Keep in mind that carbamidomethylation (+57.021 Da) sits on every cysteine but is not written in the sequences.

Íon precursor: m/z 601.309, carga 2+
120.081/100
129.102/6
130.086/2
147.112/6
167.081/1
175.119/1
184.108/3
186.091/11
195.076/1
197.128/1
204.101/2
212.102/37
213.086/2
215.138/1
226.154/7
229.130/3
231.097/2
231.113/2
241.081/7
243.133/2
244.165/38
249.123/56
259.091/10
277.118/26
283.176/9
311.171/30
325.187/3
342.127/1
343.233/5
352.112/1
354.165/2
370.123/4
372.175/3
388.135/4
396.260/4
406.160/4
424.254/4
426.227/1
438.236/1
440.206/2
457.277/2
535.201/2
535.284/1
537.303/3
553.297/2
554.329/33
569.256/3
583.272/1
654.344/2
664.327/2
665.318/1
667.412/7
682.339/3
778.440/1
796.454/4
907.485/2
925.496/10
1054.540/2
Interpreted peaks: imm. F = 120.081, y1-H2O = 129.102, y1-NH3 = 130.086, y1 = 147.112, int(PN-CO) = 184.108, int(VP) = 197.128, int(PN) = 212.102, int(EL-CO) = 215.138, y2-H2O = 226.154, int(EE-CO) = 231.097, int(EE-H2O) = 241.081, int(EL) = 243.133, y2 = 244.165, a2 = 249.123, int(EE) = 259.091, b2 = 277.118, int(PNV) = 311.171, int(LPN) = 325.187, y3 = 343.233, int(EEL-H2O) = 354.165, int(EEE-H2O) = 370.123, int(EEL) = 372.175, int(EEE) = 388.135, b3 = 406.160, int(LPNV) = 424.254, y4 = 457.277, b4 = 535.201, y5-NH3 = 537.303, y5 = 554.329, y6 = 667.412, y7-H2O = 778.440, y7 = 796.454, y8-H2O = 907.485, y8 = 925.496, y9 = 1054.540
Ranked matches:
1. FEEELPNVPK - 99%
Modifications: none
Elemental formula: C55H84N12O18
Theoretical neutral mass: 1200.6027 Da
Backbone bonds with an ion: 9 of 9
Precursor neutral mass: 1200.603 Da
Residues the ladder does not order: none

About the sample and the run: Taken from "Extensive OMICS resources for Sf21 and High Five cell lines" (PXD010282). Organisms in this study: Spodoptera frugiperda and Trichoplusia ni. Sample conditions: strain: Sf21; material: cells; extract: tryptic peptides, high pH reversed-phase prefractionated; method: MaxQuant Andromeda peak list, HCD FTMS. Digested with trypsin. Fragment m/z values are singly charged equivalents where a charge could be assigned, and as recorded otherwise.